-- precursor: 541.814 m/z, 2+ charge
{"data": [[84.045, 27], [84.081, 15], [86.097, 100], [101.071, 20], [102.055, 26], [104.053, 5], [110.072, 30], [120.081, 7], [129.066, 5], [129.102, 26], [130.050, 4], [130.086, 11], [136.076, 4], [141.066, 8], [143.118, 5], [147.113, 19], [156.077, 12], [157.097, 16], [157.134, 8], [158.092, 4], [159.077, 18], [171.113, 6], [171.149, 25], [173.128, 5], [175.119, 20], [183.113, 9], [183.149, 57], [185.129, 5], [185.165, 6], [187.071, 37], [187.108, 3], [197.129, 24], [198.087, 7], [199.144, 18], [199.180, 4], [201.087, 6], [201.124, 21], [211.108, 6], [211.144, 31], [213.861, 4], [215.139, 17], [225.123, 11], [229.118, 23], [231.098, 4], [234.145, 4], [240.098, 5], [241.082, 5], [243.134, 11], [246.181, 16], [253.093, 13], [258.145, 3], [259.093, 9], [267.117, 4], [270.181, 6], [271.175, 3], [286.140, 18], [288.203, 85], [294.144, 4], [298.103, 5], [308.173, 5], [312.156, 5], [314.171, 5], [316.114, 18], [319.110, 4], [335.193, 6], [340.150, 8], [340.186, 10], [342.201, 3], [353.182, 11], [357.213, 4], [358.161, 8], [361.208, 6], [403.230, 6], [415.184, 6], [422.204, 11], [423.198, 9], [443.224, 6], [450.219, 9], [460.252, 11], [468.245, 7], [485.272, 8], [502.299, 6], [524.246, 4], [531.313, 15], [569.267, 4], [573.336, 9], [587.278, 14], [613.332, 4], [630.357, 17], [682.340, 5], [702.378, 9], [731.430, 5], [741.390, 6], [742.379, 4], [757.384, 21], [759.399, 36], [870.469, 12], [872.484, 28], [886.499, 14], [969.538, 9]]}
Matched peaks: y1+ = 175.119 | y2+ = 288.203 | y3+ = 403.230 | y4+ = 502.299 | y5+ = 630.357 | y6+ = 759.399 | y7+ = 872.484 | y8+ = 969.538 | y8++ = 485.272 | b2+ = 211.144 | y1-NH3+ = 158.092 | y2-NH3+ = 271.175 | y5-NH3+ = 613.332 | y6-H2O+ = 741.390 | y6-NH3+ = 742.379 | a2+ = 183.149 | int. PLE = 340.186 | int. PLEQ = 468.245 | int. PLEQVD = 682.340 | imm(E-H2O) = 84.045 | imm(L/I) = 86.097 | imm(Q) = 101.071 | imm(E) = 102.055
Candidates, best first:
1. IPLEQVDLR, near certain
Chemical formula: C48H83N13O15
Bonds covered: 8 of 8
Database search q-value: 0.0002
Precursor neutral mass: 1081.613 Da
Residues the ladder does not order: none
Likely also present: VGEEVEIIGLHDTSK (3+), giving y1+ = 147.113 | b2+ = 157.097 | y2+ = 234.145 | b3+ = 286.140 | y3+ = 335.193 | b4+ = 415.184 | y4+ = 450.219 | y5+ = 587.278 | y7+ = 757.384 | y8+ = 870.469

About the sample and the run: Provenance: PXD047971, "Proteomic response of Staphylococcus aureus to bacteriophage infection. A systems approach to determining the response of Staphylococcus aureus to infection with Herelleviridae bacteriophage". The sample derives from Staphylococcus aureus. Sample conditions: strain: SA191REV (sequence type 239); material: cells; medium: LB. The proteins were cleaved with trypsin. The instrument used was Q Exactive HF.